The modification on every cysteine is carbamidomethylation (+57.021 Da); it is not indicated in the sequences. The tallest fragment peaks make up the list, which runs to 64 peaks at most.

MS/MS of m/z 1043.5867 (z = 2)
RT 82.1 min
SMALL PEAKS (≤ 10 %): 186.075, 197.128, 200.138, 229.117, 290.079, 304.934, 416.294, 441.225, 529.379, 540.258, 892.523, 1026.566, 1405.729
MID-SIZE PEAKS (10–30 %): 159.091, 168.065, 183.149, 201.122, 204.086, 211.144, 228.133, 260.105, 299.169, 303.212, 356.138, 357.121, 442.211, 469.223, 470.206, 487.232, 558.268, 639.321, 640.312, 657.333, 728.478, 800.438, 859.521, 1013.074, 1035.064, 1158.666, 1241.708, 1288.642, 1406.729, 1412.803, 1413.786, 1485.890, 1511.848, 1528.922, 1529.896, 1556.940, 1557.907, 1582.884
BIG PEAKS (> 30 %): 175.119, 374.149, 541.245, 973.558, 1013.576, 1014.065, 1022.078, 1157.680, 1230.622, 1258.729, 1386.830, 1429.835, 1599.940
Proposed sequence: QMNIAVK(carb)TIANMGAALIKR [probable, 90%]
Modified residues: carbamylation on K7 | Elemental formula: C89H160N28O25S2 | Calculated monoisotopic mass: 2085.1551 Da | Error: +1.8 ppm | Matched intensity: 58% | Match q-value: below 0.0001 | Source protein: Vitellogenin domain-containing protein (DPMN_192633, A0A9D4BFA6) | Stretches of unproven order: Q1-M2, I9-A10, G13-A15
Fragment matches: 175.119: y1; 200.138: internal NI-CO; 228.133: internal NI; 260.105: b2; 299.169: internal NIA; 303.212: y2; 356.138: b3-H2O; 357.121: b3-NH3; 374.149: b3; 416.294: y3; 469.223: b4-H2O; 470.206: b4-NH3; 487.232: b4; 529.379: y4; 540.258: b5-H2O; 541.245: b5-NH3; 558.268: b5; 639.321: b6-H2O; 640.312: b6-NH3; 657.333: b6; 728.478: y7; 859.521: y8; 973.558: y9; 1035.064: prec-NH3 2+; 1157.680: y11; 1241.708: y12-NH3; 1258.729: y12; 1412.803: y13-NH3; 1429.835: y13; 1511.848: y14-NH3; 1582.884: y15-NH3; 1599.940: y15

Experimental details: The sample was prepared from Dreissena polymorpha. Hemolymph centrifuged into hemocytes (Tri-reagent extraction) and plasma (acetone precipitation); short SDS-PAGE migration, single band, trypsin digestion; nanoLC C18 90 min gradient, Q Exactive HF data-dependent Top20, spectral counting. Enzymatic digestion was performed using trypsin. The spectra were recorded on Q Exactive HF.